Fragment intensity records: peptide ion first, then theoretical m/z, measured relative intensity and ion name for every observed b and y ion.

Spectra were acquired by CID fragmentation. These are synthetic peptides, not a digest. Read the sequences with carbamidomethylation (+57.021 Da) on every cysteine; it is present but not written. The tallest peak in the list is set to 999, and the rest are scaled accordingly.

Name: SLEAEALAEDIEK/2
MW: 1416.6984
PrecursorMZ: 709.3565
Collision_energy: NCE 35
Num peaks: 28
201.123 33 b2+
276.155 114 y2+
330.166 131 b3+
352.677 2 y6++
389.239 166 y3+
401.203 196 b4+
409.219 4 y7++
444.737 4 y8++
504.266 888 y4+
509.259 5 y9++
530.246 239 b5+
544.777 4 y10++
601.283 447 b6+
609.298 234 y11++
633.309 999 y5+
665.840 17 y12++
704.346 250 y6+
714.367 70 b7+
785.404 509 b8+
817.430 934 y7+
888.467 845 y8+
914.447 452 b9+
1017.510 387 y9+
1029.474 124 b10+
1088.547 435 y10+
1142.558 192 b11+
1217.590 275 y11+
1271.600 228 b12+

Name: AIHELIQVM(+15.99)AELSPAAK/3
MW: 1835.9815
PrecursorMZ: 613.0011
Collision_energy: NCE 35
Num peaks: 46
185.128 5 b2+
218.150 20 y2+
226.119 6 b4++
237.140 4 y5++
282.661 3 b5++
289.187 13 y3+
293.682 4 y6++
322.187 16 b3+
339.203 9 b6++
358.203 24 y7++
386.240 595 y4+
393.721 81 y8++
403.232 167 b7++
451.230 23 b4+
452.766 463 b8++
467.239 426 y9++
473.272 707 y5+
516.773 970 y10++
526.284 908 b9++
561.802 748 b10++
564.314 171 b5+
580.803 412 y11++
586.356 814 y6+
626.324 307 b11++
637.345 129 y12++
677.398 435 b6+
682.866 649 b12++
693.887 27 y13++
715.398 710 y7+
726.382 844 b13++
758.408 41 y14++
786.436 999 y8+
805.457 612 b7+
810.427 118 b15++
826.937 39 y15++
845.945 134 b16++
883.479 3 y16++
904.525 412 b8+
933.471 444 y9+
1032.539 108 y10+
1051.560 79 b9+
1122.598 37 b10+
1160.598 2 y11+
1251.640 23 b11+
1273.682 1 y12+
1386.766 1 y13+

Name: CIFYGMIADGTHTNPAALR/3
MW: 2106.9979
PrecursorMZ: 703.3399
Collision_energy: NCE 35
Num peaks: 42
215.642 7 y4++
264.169 2 y5++
274.122 50 b2+
288.203 18 y2+
321.190 10 y6++
359.240 22 y3+
421.190 69 b3+
430.277 27 y4+
440.243 44 y8++
490.767 22 y9++
519.278 40 y10++
527.330 122 y5+
576.791 555 y11++
584.254 80 b4+
612.310 196 y12++
641.275 76 b5+
641.373 76 y6+
668.852 999 y13++
734.323 31 b13++
734.372 31 y14++
742.421 19 y7+
762.883 123 y15++
772.316 304 b6+
791.345 95 b14++
844.415 337 y16++
875.390 222 b16++
879.480 16 y8+
885.400 24 b7+
910.908 19 b17++
917.949 631 y17++
956.437 169 b8+
967.450 152 b18++
974.491 19 y18++
980.527 34 y9+
1037.549 26 y10+
1071.464 10 b9+
1128.485 4 b10+
1152.576 114 y11+
1223.613 3 y12+
1229.533 3 b11+
1336.697 9 y13+
1749.772 1 b16+

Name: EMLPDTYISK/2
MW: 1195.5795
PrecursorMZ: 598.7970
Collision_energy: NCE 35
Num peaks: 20
234.145 49 y2+
261.090 78 b2+
306.174 1 y5++
347.229 33 y3+
374.174 76 b3+
412.213 676 y7++
468.755 155 y8++
471.227 14 b4+
510.292 56 y4+
534.276 8 y9++
586.254 6 b5+
611.340 29 y5+
687.302 3 b6+
726.367 41 y6+
823.420 999 y7+
850.365 2 b7+
936.504 96 y8+
963.449 8 b8+
1050.481 6 b9+
1067.544 3 y9+

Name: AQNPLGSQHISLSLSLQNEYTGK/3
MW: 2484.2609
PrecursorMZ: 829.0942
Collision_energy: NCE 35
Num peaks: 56
299.148 1 y5++
305.182 56 y3+
314.146 58 b3+
356.169 1 y6++
411.199 10 b4+
420.198 10 y7++
467.230 9 b9++
468.245 91 y4+
476.740 4 y8++
520.256 20 y9++
523.773 23 b10++
524.283 40 b5+
567.289 34 b11++
576.798 30 y10++
581.304 13 b6+
597.288 80 y5+
620.314 28 y11++
623.831 105 b12++
667.347 109 b13++
668.336 53 b7+
676.856 28 y12++
711.331 306 y6+
723.889 309 b14++
767.405 210 b15++
776.914 12 y14++
796.395 25 b8+
839.389 191 y7+
845.444 14 y15++
887.976 254 b17++
909.473 27 y16++
933.454 34 b9+
944.997 93 b18++
952.473 239 y8+
981.500 171 y18++
1009.519 187 b19++
1038.042 41 y19++
1039.505 475 y9+
1046.538 22 b10+
1086.568 999 y20++
1091.050 173 b20++
1133.570 103 b11+
1141.574 171 b21++
1143.590 854 y21++
1152.589 87 y10+
1170.085 41 b22++
1207.619 1 y22++
1239.622 83 y11+
1246.654 28 b12+
1333.686 21 b13+
1352.706 22 y12+
1439.738 30 y13+
1446.770 10 b14+
1533.802 6 b15+
1552.822 2 y14+
1646.886 3 b16+
1689.881 1 y15+

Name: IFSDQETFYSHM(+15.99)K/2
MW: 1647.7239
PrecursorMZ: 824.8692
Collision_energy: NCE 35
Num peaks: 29
261.160 65 b2+
294.148 93 y2+
348.192 33 b3+
431.207 90 y3+
463.219 88 b4+
465.213 7 y7++
518.239 317 y4+
529.734 8 y8++
591.277 59 b5+
593.763 135 y9++
651.277 115 y10++
678.299 48 b11++
681.302 363 y5+
694.793 999 y11++
720.320 129 b6+
751.816 15 b12++
768.327 458 y12++
828.371 12 y6+
929.419 457 y7+
968.436 80 b8+
1058.461 300 y8+
1131.499 117 b9+
1186.520 216 y9+
1218.531 25 b10+
1301.547 89 y10+
1355.590 163 b11+
1388.579 357 y11+
1502.626 41 b12+
1535.647 12 y12+

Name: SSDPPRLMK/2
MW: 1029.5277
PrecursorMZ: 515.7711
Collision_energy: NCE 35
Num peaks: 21
147.113 2 y1+
175.071 23 b2+
274.173 1 y4++
278.153 2 y2+
290.098 17 b3+
371.226 999 y6++
377.198 5 b7++
387.151 10 b4+
391.237 6 y3+
428.739 19 y7++
442.718 7 b8++
472.255 24 y8++
484.204 29 b5+
547.338 2 y4+
640.305 8 b6+
644.391 18 y5+
741.444 82 y6+
753.389 5 b7+
856.471 27 y7+
884.429 24 b8+
943.503 1 y8+

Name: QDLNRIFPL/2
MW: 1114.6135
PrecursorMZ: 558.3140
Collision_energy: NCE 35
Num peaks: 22
229.155 881 y2+
244.093 21 b2+
314.164 4 b5++
323.208 1 y5++
357.177 18 b3+
370.706 5 b6++
376.223 232 y3+
380.229 1 y6++
436.771 27 y7++
444.240 39 b7++
471.220 9 b4+
489.307 9 y4+
492.767 174 b8++
494.285 7 y8++
627.321 23 b5+
645.408 16 y5+
740.405 202 b6+
759.451 41 y6+
872.535 55 y7+
887.473 999 b7+
984.526 5 b8+
987.562 6 y8+

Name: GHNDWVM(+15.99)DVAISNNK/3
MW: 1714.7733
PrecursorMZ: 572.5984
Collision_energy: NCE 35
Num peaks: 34
188.103 6 y3++
195.088 6 b2+
261.156 57 y2+
288.161 39 y5++
305.622 10 b5++
323.680 20 y6++
355.156 18 b6++
373.214 24 y7++
375.199 111 y3+
424.158 22 b4+
428.674 87 b7++
430.727 25 y8++
462.231 289 y4+
486.187 163 b8++
504.245 106 y9++
535.722 999 b9++
553.779 124 y10++
610.237 32 b5+
627.782 320 b11++
646.352 673 y6+
671.298 180 b12++
704.332 8 y12++
709.305 52 b6+
728.320 25 b13++
745.420 46 y7+
761.354 8 y13++
829.883 5 y14++
856.341 28 b7+
860.447 71 y8+
971.368 35 b8+
1007.483 20 y9+
1070.436 13 b9+
1141.473 28 b10+
1254.557 4 b11+

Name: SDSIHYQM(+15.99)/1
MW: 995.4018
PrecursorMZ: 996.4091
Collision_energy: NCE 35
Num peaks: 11
290.098 2 b3+
294.112 12 y2+
403.182 4 b4+
457.175 65 y3+
540.241 400 b5+
594.234 434 y4+
703.305 999 b6+
707.318 44 y5+
794.350 355 y6+
831.363 805 b7+
909.377 8 y7+

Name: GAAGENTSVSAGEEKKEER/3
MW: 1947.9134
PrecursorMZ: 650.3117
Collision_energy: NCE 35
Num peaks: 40
200.103 20 b3+
217.106 1 y3++
257.124 24 b4+
304.162 46 y2+
345.201 17 y5++
386.167 31 b5+
409.722 11 y6++
433.204 6 y3+
474.243 5 y7++
500.210 10 b6+
502.754 20 y8++
538.273 27 y9++
561.299 13 y4+
581.789 128 y10++
674.839 244 y12++
688.290 6 b8+
689.394 5 y5+
725.363 271 y13++
782.384 741 y14++
787.358 8 b9+
818.437 5 y6+
823.387 76 b17++
846.905 321 y15++
874.390 3 b10+
875.416 999 y16++
887.908 16 b18++
910.935 585 y17++
945.427 2 b11+
946.453 3 y18++
947.479 1 y7+
1002.449 1 b12+
1004.501 4 y8+
1075.538 1 y9+
1131.491 3 b13+
1162.570 2 y10+
1260.534 6 b14+
1261.638 5 y11+
1348.670 1 y12+
1388.629 1 b15+
1449.718 1 y13+

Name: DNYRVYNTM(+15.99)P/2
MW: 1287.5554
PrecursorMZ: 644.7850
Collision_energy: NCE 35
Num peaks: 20
230.077 17 b2+
263.106 56 y2+
364.154 73 y3+
393.140 27 b3+
406.190 8 b6++
463.212 24 b7++
478.197 118 y4+
513.736 137 b8++
530.250 67 y8++
549.242 167 b4+
587.253 999 b9++
587.271 999 y9++
648.310 2 b5+
740.328 41 y6+
811.373 221 b6+
896.429 19 y7+
925.416 132 b7+
1026.464 171 b8+
1173.499 497 b9+
1173.536 497 y9+

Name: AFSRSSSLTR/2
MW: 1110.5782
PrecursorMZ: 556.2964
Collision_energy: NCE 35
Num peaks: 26
175.119 334 y1+
219.113 125 b2+
275.143 13 b5++
276.167 98 y2+
306.145 54 b3+
318.659 6 b6++
325.677 8 y6++
362.175 16 b7++
389.251 88 y3+
403.728 84 y7++
418.717 24 b8++
447.244 253 y8++
462.246 306 b4+
469.241 132 b9++
476.283 194 y4+
520.778 131 y9++
549.278 97 b5+
563.315 243 y5+
636.310 99 b6+
650.347 999 y6+
723.342 166 b7+
806.448 48 y7+
836.426 645 b8+
893.480 365 y8+
937.474 705 b9+
1040.548 1 y9+